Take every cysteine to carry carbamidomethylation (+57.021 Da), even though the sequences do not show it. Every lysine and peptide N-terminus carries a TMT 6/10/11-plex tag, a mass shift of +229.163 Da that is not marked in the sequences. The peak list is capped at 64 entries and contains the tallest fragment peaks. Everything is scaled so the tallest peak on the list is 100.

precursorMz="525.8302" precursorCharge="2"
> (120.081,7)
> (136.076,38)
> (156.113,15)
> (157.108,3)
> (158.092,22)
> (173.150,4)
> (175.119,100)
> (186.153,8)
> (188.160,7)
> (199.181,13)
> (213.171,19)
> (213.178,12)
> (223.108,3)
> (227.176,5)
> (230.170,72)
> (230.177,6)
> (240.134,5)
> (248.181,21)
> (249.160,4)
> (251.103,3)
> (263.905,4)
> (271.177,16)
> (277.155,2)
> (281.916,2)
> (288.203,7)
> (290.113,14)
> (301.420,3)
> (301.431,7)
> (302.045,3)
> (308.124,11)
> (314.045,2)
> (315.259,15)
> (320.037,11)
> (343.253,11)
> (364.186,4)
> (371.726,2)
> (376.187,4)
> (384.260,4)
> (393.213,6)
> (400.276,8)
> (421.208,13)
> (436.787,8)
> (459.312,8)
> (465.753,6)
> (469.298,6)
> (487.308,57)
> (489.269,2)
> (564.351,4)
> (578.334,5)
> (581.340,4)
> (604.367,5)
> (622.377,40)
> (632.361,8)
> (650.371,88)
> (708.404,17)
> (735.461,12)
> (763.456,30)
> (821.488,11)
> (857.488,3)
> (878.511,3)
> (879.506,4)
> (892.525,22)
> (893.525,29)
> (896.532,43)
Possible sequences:
#1 LGSYLIR (confident, 98%)
Theoretical neutral mass: 1049.6436 Da
Mass error: +2.1 ppm
Explained intensity: 69%
Bonds covered: 6 of 6
Source protein: Nuclear autoantigen Sp-100 (Sp100, O35892)
Species: Mus musculus
Observed mass: 1049.646 Da
Order not fixed by the main ion series: none
Explained peaks: y1 (175.119), b4 (650.371), cleaved tag (230.170), b3 (487.308), a4 (622.377), imm Y (136.076), b5 (763.456), y1-NH3 (158.092), y6 (708.404), y2-NH3 (271.177), a1 (315.259), int. GSY-H2O (290.113), int. GSYL (421.208), int. LI-CO (199.181), a5 (735.461), int. GSY (308.124), b1 (343.253), b4-H2O (632.361), a3 (459.312), b2 (400.276), y2 (288.203), b3-H2O (469.298), int. LI (227.176), int. SYL (364.186), int. YL-CO (249.160), y4 (564.351), y3-NH3 (384.260), int. SY-CO (223.108), y1-H2O (157.108), int. SY (251.103), int. YL (277.155)

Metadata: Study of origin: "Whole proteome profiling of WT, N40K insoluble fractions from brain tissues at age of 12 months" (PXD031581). Organism of origin: Mus musculus. Peptides were generated by digestion with trypsin. MS2 spectra: HCD, acquired on Q Exactive HF.